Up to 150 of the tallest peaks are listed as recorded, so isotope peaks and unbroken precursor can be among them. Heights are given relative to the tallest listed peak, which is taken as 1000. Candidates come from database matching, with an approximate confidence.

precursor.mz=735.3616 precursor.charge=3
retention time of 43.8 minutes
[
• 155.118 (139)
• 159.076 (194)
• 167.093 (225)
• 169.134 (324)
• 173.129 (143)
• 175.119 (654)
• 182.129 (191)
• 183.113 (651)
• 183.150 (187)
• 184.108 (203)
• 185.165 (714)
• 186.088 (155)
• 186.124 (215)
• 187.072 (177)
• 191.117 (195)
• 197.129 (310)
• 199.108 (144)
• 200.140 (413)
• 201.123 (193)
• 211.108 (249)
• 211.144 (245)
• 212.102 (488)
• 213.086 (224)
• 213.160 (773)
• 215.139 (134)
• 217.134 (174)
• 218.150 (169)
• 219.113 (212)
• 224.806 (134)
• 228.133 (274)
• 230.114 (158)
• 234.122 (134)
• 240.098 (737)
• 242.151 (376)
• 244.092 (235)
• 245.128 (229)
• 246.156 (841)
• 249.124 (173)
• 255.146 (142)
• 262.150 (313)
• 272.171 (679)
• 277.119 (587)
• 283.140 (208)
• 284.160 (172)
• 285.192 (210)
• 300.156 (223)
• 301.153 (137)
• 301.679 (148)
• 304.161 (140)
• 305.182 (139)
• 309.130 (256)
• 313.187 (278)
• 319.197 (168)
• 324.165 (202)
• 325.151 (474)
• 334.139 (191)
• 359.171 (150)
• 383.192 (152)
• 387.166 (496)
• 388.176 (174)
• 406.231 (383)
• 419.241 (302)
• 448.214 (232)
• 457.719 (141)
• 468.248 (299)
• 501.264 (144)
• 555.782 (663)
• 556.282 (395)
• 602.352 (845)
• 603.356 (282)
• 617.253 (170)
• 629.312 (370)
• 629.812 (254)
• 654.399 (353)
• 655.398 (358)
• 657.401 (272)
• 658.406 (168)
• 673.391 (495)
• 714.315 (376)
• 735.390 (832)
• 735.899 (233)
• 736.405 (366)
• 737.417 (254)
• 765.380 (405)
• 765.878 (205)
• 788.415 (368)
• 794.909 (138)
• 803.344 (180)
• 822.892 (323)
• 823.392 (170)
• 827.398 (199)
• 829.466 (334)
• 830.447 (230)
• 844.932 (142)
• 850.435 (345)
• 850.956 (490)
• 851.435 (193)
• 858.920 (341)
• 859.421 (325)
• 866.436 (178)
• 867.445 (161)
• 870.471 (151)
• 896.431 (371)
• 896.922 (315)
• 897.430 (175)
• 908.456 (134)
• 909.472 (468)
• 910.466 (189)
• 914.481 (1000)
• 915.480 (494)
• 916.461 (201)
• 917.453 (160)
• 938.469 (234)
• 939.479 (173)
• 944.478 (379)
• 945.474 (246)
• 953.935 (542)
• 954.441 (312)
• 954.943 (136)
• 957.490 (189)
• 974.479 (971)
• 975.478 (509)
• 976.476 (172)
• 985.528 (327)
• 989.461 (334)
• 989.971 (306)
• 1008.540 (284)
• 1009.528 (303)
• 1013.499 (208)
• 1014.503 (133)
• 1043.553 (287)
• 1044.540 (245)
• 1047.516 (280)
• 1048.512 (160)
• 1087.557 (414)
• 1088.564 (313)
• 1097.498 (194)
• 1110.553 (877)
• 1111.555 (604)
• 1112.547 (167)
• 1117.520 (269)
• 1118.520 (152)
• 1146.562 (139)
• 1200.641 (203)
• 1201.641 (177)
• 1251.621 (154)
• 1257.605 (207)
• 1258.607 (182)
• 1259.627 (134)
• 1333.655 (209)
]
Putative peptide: [Gln->pyro-Glu]-QQFETSDGKLLGEDAPVSTAK (confident, 99%)
Formula: C95H150N24O36
Calculated monoisotopic mass: 2203.0645 Da
Error: -0.7 ppm
Backbone bonds with an ion: 13 of 20
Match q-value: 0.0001
Order not shown by the fragments: Q1-Q2, S6-K9, G12-E13, P16-V17, A20-K21
Explained peaks: y2-H2O+ 200.140; y2-NH3+ 201.123; a2+ 212.102; y2+ 218.150; b2+ 240.098; internal PVS 284.160; internal LGE 300.156; internal DGK 301.153; y6++ 301.679; y3+ 319.197; a3+ 359.171; internal DAPV 383.192; b3+ 387.166; y4+ 406.231; y6+ 602.352; y6+ isotope 603.356; b5+ 617.253; y7+ 673.391; y8+ 788.415; y17++ 844.932; y18++ 909.472; y10+ 974.479; y10+ isotope 975.478; y10+ 2nd isotope 976.476; y11+ 1087.557; y11+ isotope 1088.564; b10+ 1117.520; b10+ isotope 1118.520; y12+ 1200.641; y12+ isotope 1201.641
Probable co-eluting peptide: FADQVEQALYASK, charge 2, m/z 735.37; its peaks: b2+ 219.113; y3+ 305.182; b3+ 334.139; y4+ 468.248; y9+ 1008.540; y11+ 1251.621

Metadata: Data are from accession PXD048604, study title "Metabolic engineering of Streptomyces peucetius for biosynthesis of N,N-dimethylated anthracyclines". Sample organism: Streptomyces peucetius subsp. caesius. The digestion used trypsin. Precursors were fragmented using HCD; instrument: Q Exactive HF.